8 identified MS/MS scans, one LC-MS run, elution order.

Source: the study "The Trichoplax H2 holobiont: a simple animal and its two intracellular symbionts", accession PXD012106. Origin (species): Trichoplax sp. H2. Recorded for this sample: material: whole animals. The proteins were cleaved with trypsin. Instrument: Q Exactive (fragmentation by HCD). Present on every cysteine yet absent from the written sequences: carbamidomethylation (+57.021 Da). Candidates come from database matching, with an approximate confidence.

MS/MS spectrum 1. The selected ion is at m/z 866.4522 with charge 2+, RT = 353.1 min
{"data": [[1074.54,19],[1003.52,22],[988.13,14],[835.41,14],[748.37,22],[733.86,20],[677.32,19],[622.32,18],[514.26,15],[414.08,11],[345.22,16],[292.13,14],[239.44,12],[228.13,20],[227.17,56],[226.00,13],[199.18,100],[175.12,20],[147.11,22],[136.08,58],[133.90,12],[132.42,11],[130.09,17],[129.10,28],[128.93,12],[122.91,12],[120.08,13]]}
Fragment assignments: 120.08 F immonium | 129.10 y1-18 | 130.09 y1-17 | 136.08 Y immonium | 147.11 y1 | 199.18 a2 | 227.17 b2 | 228.13 int LN | 292.13 int AYG | 514.26 y4 | 677.32 y5 | 748.37 y6 | 1003.52 y9 | 1074.54 y10
Top candidate: LLNDTTAAALAYGFYK
Probability: 0.90
Also possible: nothing close

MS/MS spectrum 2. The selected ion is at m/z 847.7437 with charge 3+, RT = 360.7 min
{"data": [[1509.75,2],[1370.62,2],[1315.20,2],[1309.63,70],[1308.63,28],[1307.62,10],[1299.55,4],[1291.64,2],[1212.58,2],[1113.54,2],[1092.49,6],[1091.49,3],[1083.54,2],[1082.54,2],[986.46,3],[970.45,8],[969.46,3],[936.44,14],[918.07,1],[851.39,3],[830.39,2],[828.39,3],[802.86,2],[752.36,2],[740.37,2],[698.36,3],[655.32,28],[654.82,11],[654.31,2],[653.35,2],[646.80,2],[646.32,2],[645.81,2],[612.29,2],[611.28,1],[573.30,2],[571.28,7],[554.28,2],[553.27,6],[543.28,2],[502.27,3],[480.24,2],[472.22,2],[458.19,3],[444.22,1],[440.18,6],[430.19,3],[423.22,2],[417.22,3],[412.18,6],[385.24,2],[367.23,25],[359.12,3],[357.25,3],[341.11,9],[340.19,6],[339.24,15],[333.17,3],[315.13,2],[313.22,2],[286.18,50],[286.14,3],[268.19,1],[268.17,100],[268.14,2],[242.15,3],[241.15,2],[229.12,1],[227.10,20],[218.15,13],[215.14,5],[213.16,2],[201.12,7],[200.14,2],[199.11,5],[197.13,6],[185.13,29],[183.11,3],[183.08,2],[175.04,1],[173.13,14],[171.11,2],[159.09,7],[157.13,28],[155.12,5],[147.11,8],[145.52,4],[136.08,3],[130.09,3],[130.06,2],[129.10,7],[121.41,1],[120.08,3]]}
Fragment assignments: 136.08 Y immonium | 341.11 b4-18 | 359.12 b4 | 417.22 y4 | 430.19 a5 | 440.18 b5-18 | 458.19 b5 | 553.27 b6-18 | 554.28 y5 | 653.35 y6 | 802.86 y16^2 | 936.44 y19^2 | 1082.54 b11-18 | 1083.54 y22-17^2 | 1370.62 y14
Top candidate: EGGDVIVPGLYAAGEAACASVHGANR
Probability: 0.90
Also possible: nothing close
Further peaks fit a co-eluting peptide: ALTVPELTQQMFDAK/2 at m/z 846.44, with 147.11 y1 | 185.13 b2 | 218.15 y2 | 286.18 b3 | 333.17 y3 | 385.24 b4 | 480.24 y4 | 611.28 y5 | 1307.62 y11

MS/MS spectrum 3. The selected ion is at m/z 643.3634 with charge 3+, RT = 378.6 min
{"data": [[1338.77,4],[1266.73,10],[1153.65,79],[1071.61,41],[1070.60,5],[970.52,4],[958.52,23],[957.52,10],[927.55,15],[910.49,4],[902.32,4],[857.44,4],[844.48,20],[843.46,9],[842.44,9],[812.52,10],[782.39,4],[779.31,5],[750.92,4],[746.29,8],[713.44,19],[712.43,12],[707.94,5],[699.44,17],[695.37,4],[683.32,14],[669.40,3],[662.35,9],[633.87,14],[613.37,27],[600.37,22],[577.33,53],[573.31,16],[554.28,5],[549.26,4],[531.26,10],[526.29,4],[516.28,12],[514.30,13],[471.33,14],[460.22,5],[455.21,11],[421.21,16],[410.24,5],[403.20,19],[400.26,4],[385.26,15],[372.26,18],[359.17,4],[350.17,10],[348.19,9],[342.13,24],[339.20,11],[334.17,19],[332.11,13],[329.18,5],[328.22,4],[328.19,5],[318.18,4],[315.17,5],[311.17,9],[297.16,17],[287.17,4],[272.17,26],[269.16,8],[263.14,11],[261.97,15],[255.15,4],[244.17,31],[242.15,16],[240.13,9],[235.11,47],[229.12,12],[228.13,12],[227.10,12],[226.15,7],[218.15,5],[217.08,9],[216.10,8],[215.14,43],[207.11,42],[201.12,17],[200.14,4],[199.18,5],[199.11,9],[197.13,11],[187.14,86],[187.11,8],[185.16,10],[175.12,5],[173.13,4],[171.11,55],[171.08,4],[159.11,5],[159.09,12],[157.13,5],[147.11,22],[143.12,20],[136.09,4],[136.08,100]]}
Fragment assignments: 136.08 Y immonium | 143.12 a2 | 147.11 y1 | 171.11 b2 | 216.10 int GAS | 226.15 y2-18 | 242.15 b3 | 244.17 y2 | 311.17 b4-18 | 315.17 int GASV | 328.19 int DLV | 329.18 b4 | 334.17 int VYA | 342.13 int PED | 348.19 int YAL | 350.17 int SVY | 372.26 y3 | 410.24 b5-18 | 421.21 int ASVY | 455.21 int LPED | 471.33 y4 | 554.28 int PEDLV | 573.31 b6-18 | 577.33 y10^2 | 600.37 y5 | 633.87 y11^2 | 662.35 b7 | 683.32 int PEDLVE | 699.44 y6 | 750.92 y13^2 | 812.52 y7 | 927.55 y8 | 1153.65 y10 | 1266.73 y11
Top candidate: IGASVYALPEDLVEVKPK
Probability: 0.99
Also possible: nothing close
Further peaks fit a co-eluting peptide: TILNMVVEIPR/2 at m/z 642.87, with 175.12 y1 | 215.14 b2 | 272.17 y2 | 328.22 b3 | 385.26 y3 | 514.30 y4 | 613.37 y5 | 712.43 y6 | 957.52 y8 | 1070.60 y9

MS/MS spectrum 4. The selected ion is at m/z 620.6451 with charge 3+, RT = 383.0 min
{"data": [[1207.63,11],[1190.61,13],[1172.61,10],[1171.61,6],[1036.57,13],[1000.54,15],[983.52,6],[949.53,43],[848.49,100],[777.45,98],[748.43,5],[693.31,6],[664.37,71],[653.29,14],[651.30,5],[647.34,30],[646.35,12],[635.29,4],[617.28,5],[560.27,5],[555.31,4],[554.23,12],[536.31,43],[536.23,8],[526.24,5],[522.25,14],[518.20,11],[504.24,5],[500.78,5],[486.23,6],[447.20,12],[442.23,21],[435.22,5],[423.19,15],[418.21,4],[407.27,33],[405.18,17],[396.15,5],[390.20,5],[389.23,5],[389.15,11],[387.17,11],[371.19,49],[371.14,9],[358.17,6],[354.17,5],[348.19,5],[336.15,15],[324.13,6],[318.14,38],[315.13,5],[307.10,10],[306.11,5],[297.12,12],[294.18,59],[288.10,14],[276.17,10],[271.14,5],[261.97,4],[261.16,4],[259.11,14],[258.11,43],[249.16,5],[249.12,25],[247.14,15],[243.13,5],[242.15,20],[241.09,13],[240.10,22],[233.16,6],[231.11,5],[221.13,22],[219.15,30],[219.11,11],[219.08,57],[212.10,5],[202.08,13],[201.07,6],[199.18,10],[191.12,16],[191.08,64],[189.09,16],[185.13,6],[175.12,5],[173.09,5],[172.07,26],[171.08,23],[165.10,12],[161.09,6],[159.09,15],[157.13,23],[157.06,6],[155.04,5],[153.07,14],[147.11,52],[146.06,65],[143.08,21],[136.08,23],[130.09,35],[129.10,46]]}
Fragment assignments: 129.10 y1-18 | 130.09 y1-17 | 147.11 y1 | 157.13 int AI-28 | 161.09 int ST-28 | 171.08 int ST-18 | 172.07 int GN | 173.09 int TA | 185.13 int AI | 189.09 int ST | 191.08 a2 | 201.07 b2-18 | 202.08 int NS | 219.08 b2 | 219.15 int FV-28 | 221.13 int TF-28 | 231.11 int TF-18 | 233.16 int LF-28 | 240.10 int QE-18 | 241.09 int GNS-18 | 242.15 int IQ | 243.13 int EL | 247.14 int FV | 249.12 int TF | 258.11 int QE | 259.11 int GNS | 261.16 int LF | 271.14 int VGN | 276.17 y2-18 | 288.10 b3-18 | 294.18 y2 | 306.11 b3 | 318.14 int STF-18 | 336.15 int STF | 348.19 int TFV | 358.17 int VGNS | 371.19 int IQE | 389.15 b4-18 | 389.23 y6^2 | 390.20 int ELF | 407.27 y3 | 418.21 int FVGN | 423.19 int SSTF | 435.22 int STFV | 442.23 int AIQE | 536.31 y4 | 554.23 b5 | 635.29 b6-18 | 646.35 y5-18 | 647.34 y5-17 | 653.29 b6 | 664.37 y5 | 777.45 y6 | 848.49 y7 | 949.53 y8 | 1036.57 y9 | 1190.61 y11-17 | 1207.63 y11
Top candidate: MSSTFVGNSTAIQELFK
Probability: 0.99
Also possible: nothing close

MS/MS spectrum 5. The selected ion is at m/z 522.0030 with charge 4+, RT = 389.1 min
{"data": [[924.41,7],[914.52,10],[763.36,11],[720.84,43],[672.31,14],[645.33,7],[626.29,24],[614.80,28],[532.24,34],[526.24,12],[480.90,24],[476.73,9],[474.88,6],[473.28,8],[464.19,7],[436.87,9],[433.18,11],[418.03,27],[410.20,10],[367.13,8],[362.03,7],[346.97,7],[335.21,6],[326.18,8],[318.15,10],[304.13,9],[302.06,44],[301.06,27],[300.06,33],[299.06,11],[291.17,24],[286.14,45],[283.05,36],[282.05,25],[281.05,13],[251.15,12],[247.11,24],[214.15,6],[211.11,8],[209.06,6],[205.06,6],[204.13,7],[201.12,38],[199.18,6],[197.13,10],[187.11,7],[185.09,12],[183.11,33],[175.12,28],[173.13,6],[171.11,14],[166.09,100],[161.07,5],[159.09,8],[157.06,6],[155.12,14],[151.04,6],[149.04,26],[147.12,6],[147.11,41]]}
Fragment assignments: 147.11 y1 | 183.11 b2-64 | 187.11 y2-17 | 204.13 y2 | 247.11 b2 | 286.14 int GLD | 291.17 y3 | 304.13 b3 | 318.15 int M(ox)GL | 367.13 int DGGH | 410.20 y12^3 | 433.18 int M(ox)GLD | 464.19 int PDGGH | 480.90 y14^3 | 532.24 b5 | 614.80 y12^2 | 626.29 y6 | 645.33 b6 | 672.31 y13^2 | 720.84 y14^2 | 763.36 y7
Top candidate: VM(ox)GLDLPDGGHLTHGFMSGK
Probability: 0.99
Also possible: nothing close

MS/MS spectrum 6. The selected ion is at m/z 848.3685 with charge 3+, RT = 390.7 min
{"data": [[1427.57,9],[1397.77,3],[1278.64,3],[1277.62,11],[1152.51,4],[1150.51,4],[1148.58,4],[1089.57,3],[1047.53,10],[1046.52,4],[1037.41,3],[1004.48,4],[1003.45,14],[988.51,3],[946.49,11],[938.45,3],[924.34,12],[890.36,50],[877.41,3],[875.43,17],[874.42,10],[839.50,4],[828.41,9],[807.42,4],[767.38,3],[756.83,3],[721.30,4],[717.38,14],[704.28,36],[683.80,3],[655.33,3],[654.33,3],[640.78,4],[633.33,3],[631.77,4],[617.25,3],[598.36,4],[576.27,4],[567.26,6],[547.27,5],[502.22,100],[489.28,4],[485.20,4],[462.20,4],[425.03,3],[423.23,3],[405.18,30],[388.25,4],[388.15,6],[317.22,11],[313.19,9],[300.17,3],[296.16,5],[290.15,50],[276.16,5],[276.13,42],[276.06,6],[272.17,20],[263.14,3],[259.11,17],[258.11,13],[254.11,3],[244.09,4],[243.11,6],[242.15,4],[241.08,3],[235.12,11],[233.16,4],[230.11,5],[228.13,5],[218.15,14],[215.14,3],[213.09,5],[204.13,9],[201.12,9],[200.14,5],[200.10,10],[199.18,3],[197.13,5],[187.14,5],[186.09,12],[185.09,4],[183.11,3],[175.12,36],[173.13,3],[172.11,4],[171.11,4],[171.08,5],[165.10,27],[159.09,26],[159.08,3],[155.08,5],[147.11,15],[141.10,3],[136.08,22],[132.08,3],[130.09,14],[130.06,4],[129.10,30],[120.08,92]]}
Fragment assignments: 120.08 F immonium | 155.08 int GP | 159.09 W immonium | 175.12 y1 | 185.09 int DP-28 | 197.13 int VP | 213.09 int DP | 230.11 int QE-28 | 235.12 int PH | 258.11 int QE | 259.11 b2-17 | 276.06 int CD | 276.13 b2 | 290.15 y2 | 388.15 b3-17 | 405.18 b3 | 485.20 y4-17 | 502.22 y4 | 617.25 y5 | 704.28 y6 | 890.36 y7 | 1003.45 y8 | 1152.51 b10 | 1427.57 b12
Top candidate: FQEVPHEGPMCDLLWSDPDDR
Probability: 0.99
Also possible: nothing close
Further peaks fit a co-eluting peptide: VDKGVVQLLGTSAETTTQGLDDLGK/3 at m/z 849.12, with 147.11 y1 | 204.13 y2 | 317.22 y3 | 547.27 y5 | 598.36 b6 | 717.38 y7 | 839.50 b8 | 946.49 y9 | 1047.53 y10 | 1148.58 y11 | 1277.62 y12 | 1397.77 b14

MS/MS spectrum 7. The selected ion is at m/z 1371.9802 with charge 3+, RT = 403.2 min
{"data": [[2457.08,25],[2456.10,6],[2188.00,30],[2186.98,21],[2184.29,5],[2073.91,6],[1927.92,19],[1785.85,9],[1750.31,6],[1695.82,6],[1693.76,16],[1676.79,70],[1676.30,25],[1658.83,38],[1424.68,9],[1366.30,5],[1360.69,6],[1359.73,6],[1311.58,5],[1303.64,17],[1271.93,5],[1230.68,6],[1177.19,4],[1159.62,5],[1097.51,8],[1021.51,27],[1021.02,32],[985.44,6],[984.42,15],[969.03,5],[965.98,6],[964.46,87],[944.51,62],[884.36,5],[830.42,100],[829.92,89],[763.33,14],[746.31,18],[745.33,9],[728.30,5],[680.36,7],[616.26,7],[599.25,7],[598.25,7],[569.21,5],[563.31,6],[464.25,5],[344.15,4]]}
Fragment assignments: 344.15 int TGGQ | 464.25 y4 | 563.31 y5 | 569.21 int PGDPSD | 598.25 b7-18 | 599.25 b7-17 | 616.26 b7 | 680.36 y13^2 | 745.33 b8-18 | 746.31 b8-17 | 763.33 b8 | 829.92 y16^2 | 830.42 y16^2 iso1 | 944.51 y9 | 964.46 y19^2 | 1021.02 y20^2 | 1230.68 y12 | 1311.58 b24-18^2 | 1359.73 y13 | 1360.69 y25^2 | 1366.30 p-17^3 | 1658.83 y16 | 1676.30 y30^2 | 1676.79 y30^2 iso1 | 1927.92 y19 | 2073.91 b18 | 2186.98 b19 | 2456.10 b22
Top candidate: SNTGGQAFPQCVFDHWQILPGDPSDEASKPGQVVSTTR
Probability: 0.90
Also possible: nothing close

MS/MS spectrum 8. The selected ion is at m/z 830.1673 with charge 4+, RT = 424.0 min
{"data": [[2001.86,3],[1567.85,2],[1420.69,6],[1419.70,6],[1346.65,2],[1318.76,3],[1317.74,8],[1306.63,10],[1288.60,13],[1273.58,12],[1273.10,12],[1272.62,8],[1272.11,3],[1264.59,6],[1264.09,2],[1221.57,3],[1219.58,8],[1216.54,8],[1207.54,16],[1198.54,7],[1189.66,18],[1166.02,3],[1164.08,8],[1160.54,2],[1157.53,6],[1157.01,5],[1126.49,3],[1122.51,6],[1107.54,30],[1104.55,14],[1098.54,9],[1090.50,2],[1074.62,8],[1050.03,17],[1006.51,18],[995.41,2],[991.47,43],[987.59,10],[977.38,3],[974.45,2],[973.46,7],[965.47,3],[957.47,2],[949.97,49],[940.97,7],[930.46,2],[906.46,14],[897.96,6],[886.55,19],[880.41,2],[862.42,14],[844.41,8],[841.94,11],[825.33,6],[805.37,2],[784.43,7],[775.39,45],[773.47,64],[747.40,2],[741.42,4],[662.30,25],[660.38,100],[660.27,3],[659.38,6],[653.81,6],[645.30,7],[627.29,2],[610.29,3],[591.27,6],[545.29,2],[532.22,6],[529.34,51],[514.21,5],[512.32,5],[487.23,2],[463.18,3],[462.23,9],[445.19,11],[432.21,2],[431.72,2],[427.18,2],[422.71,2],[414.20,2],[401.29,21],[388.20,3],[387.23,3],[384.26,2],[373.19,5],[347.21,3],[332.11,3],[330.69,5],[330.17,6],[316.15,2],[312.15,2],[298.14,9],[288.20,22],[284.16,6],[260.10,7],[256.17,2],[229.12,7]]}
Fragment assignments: 229.12 int LD | 260.10 int MQ | 288.20 y2 | 298.14 int LDS-18 | 312.15 int ISE-18 | 316.15 int LDS | 330.17 int ISE | 330.69 y5^2 | 332.11 int SED | 347.21 b3 | 373.19 int IMQ | 384.26 y3-17 | 387.23 y6^2 | 388.20 b7^2 | 401.29 y3 | 422.71 b8-18^2 | 431.72 b8^2 | 432.21 int KDST | 445.19 int SELD | 462.23 b4 | 463.18 int AFDE | 487.23 b9-18^2 | 512.32 y4-17 | 529.34 y4 | 591.27 b5 | 610.29 b11^2 | 645.30 b12-17^2 | 653.81 b12^2 | 659.38 y11^2 | 660.38 y5 | 662.30 b6 | 747.40 a7 | 773.47 y6 | 775.39 b7 | 784.43 y13^2 | 841.94 y14^2 | 844.41 b8-18 | 862.42 b8 | 886.55 y7 | 897.96 y15-17^2 | 906.46 y15^2 | 940.97 y16-18^2 | 949.97 y16^2 | 973.46 b9-18 | 974.45 b9-17 | 987.59 y8 | 991.47 b9 | 1006.51 y17^2 | 1050.03 y18^2 | 1074.62 y9 | 1098.54 y19-18^2 | 1104.55 b10 | 1107.54 y19^2 | 1122.51 b20^2 | 1157.01 b21-18^2 | 1164.08 y20^2 | 1166.02 b21^2 | 1189.66 y10 | 1207.54 b22-18^2 | 1216.54 b22^2 | 1219.58 b11 | 1264.09 b23-18^2 | 1264.59 b23-17^2 | 1272.11 y22^2 | 1272.62 y22^2 iso1 | 1273.10 b23^2 | 1288.60 b12-18 | 1306.63 b12 | 1317.74 y11 | 1419.70 b13 | 1567.85 y13
Top candidate: KAFDEAISELDSLSEDSYKDSTLIMQLLR
Probability: 0.99
Also possible: nothing close